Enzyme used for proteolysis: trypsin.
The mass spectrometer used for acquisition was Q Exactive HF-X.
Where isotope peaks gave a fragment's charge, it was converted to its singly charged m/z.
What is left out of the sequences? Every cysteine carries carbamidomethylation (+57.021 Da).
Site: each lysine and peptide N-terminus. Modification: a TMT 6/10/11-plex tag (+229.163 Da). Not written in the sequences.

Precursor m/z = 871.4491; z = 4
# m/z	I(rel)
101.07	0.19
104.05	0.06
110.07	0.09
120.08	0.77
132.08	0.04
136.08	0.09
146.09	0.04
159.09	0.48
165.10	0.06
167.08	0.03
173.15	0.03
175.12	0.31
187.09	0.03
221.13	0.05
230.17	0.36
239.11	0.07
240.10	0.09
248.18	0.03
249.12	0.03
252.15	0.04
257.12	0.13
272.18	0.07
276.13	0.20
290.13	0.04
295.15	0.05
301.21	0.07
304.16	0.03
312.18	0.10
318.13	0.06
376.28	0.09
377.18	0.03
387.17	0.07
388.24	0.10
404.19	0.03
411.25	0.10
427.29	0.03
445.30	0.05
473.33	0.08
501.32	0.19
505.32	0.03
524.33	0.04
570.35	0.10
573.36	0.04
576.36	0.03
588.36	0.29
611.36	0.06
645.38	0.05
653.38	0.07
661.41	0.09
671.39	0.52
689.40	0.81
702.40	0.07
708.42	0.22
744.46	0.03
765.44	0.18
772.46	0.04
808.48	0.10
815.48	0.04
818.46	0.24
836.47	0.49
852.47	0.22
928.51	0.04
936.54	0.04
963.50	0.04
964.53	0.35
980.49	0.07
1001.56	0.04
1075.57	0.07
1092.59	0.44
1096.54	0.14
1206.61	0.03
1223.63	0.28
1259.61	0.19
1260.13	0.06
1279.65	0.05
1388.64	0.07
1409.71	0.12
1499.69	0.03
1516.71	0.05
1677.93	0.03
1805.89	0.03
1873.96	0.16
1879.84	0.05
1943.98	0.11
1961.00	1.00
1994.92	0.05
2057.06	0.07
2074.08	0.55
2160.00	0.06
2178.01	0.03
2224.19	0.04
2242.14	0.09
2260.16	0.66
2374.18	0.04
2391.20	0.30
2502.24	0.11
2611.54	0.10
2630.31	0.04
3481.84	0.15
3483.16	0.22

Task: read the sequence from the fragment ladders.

A precursor at m/z 871.4491 with charge 4+ means a neutral mass of 3481.767 Da.

y series (read from the C-terminus; start 19.018, water plus a proton):
y1 175.12: +156.10 = R
y2 312.18: +137.06 = H
y3 411.25: +99.07 = V
y4 524.33: +113.08 = L/I
y5 611.36: +87.03 = S
y6 708.42: +97.06 = P
y7 765.44: +57.02 = G
y8 852.47: +87.03 = S
y10 1096.54: +244.07 = a gap, perhaps D + E, or M(+15.99) + P
y11 1259.61: +163.07 = Y
y12 1388.64: +129.03 = E
y13 1516.71: +128.07 = Q
y14 1873.96: +357.25 = K(+229.16)
y15 1961.00: +87.04 = S
y16 2074.08: +113.08 = L/I
y17 2260.16: +186.08 = W
y18 2391.20: +131.04 = M
Mass difference, last y ion to MH+: 1091.57 = an open gap

The b series goes from the N-terminus, and its starting value is a proton (1.007):
b1 301.21: +300.20 = A with the terminal +229.16
b2 388.24: +87.03 = S
b3 501.32: +113.08 = L/I
b4 588.36: +87.04 = S
b5 689.40: +101.04 = T
b6 836.47: +147.07 = F
b7 964.53: +128.06 = Q
b8 1092.59: +128.06 = Q
b9 1223.63: +131.04 = M
b10 1409.71: +186.08 = W
b? 2224.19: +814.48 = an open gap

Sequence with mass gaps: ASLSTFQQMWLSKQEY<244.07>SGPSLVHR. L stands for leucine or isoleucine, which have the same mass.

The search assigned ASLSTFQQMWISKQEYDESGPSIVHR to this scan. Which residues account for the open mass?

DE accounts for the 244.07 gap (calc. 244.070).
Total: 3481.771 Da calculated, 3481.767 Da from the precursor.

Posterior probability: 0.99
Interpreted peaks:
imm. Q 101.07
imm. M 104.05
imm. H 110.07
imm. F 120.08
imm. Y 136.08
imm. W 159.09
y1 175.12
TF-CO internal 221.13
intact tag 230.17
TF internal 249.12
QQ internal 257.12
FQ internal 276.13
MW-CO internal 290.13
y2-NH3 295.15
b1 301.21
y2 312.18
MW internal 318.13
TFQ internal 377.18
b2 388.24
FQQ internal 404.19
y3 411.25
SK-H2O internal 427.29
SK internal 445.30
a3 473.33
b3 501.32
y4 524.33
b4-H2O 570.35
SKQ internal 573.36
b4 588.36
y5 611.36
a5 661.41
b5-H2O 671.39
b5 689.40
SKQE internal 702.40
y6 708.42
WISK internal 744.46
y7 765.44
a6 808.48
b6-H2O 818.46
b6 836.47
y8 852.47
a7 936.54
y9-H2O 963.50
b7 964.53
b8-NH3 1075.57
b8 1092.59
y10 1096.54
b9-NH3 1206.61
b9 1223.63
y11 1259.61
y19^2 1260.13
y12 1388.64
b10 1409.71
y13-NH3 1499.69
y13 1516.71
y14 1873.96
y15-NH3 1943.98
y15 1961.00
y16-NH3 2057.06
y16 2074.08
b15 2224.19
y17-H2O 2242.14
y17 2260.16
y18-NH3 2374.18
y18 2391.20
y20-NH3 2630.31